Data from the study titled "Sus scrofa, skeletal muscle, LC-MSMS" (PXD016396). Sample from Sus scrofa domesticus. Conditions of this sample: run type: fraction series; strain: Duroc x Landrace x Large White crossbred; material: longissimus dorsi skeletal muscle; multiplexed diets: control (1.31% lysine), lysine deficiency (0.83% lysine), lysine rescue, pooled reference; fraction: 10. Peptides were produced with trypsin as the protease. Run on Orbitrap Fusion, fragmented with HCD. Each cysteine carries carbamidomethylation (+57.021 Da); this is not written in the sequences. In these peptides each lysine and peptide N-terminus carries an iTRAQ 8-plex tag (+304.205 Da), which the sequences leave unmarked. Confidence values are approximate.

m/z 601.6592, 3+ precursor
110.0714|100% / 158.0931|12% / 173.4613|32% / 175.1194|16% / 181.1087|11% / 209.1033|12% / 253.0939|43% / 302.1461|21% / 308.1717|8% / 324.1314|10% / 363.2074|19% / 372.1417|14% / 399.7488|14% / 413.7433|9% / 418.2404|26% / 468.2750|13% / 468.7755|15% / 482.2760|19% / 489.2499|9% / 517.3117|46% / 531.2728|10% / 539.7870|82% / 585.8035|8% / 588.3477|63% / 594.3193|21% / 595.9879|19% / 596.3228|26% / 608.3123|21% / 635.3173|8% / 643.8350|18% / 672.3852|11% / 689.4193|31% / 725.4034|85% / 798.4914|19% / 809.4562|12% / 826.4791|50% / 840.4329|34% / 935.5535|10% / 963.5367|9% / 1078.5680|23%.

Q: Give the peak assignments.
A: 175.1194 [y1], 418.2404 [y4], 517.3117 [y5], 588.3477 [y6], 725.4034 [y7], 363.2074 [y7++], 840.4329 [y8], 489.2499 [y9++], 689.4193 [b3], 826.4791 [b4], 413.7433 [b4++], 963.5367 [b5], 482.2760 [b5++], 1078.5680 [b6], 539.7870 [b6++], 608.3123 [b7++], 643.8350 [b8++], 158.0931 [y1-NH3], 302.1461 [y3-NH3], 672.3852 [b3-NH3], 809.4562 [b4-NH3], 531.2728 [b6-NH3++], 635.3173 [b8-NH3++], 798.4914 [a4], 595.9879 [precursor-NH3+++], 181.1087 [int(HA-CO)], 209.1033 [int(HA)], 253.0939 [int(HD)], 308.1717 [int(HAV)], 324.1314 [int(DHA)], 110.0714 [imm(H)], 596.3228 [precursor-NH3+++ isotope]

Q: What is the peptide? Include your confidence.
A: RVEHHDHAVVSGR (99%)

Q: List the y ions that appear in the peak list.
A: y1, y4, y5, y6, y7, y8 and y9.